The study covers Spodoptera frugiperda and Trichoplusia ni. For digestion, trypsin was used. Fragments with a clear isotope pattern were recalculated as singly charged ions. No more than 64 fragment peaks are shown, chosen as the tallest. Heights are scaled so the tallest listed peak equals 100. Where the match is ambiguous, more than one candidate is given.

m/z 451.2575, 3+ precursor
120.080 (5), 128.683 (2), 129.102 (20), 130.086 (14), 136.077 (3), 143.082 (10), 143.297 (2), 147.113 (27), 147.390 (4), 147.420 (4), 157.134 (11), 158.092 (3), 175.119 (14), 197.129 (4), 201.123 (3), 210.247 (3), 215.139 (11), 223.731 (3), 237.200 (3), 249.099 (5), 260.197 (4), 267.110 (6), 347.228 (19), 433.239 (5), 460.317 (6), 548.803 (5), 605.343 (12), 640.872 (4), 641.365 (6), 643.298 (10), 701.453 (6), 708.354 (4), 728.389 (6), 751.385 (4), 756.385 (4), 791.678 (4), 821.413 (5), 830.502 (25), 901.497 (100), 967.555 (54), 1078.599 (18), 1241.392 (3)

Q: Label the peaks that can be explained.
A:
147.11	y1
260.20	y2
347.23	y3
460.32	y4
701.45	y6
830.50	y7
967.56	y8
548.80	y9^2
605.34	y10^2
640.87	y11^2
143.08	b2
129.10	y1-18
130.09	y1-17
1078.60	y9-18
201.12	internal IS
249.10	internal EH-18
267.11	internal EH

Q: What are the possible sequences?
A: AAIEHEQLISLK
ID confidence: near certain

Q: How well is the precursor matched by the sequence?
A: Calculation gives m/z 451.2575, hence an error of 0.0 ppm.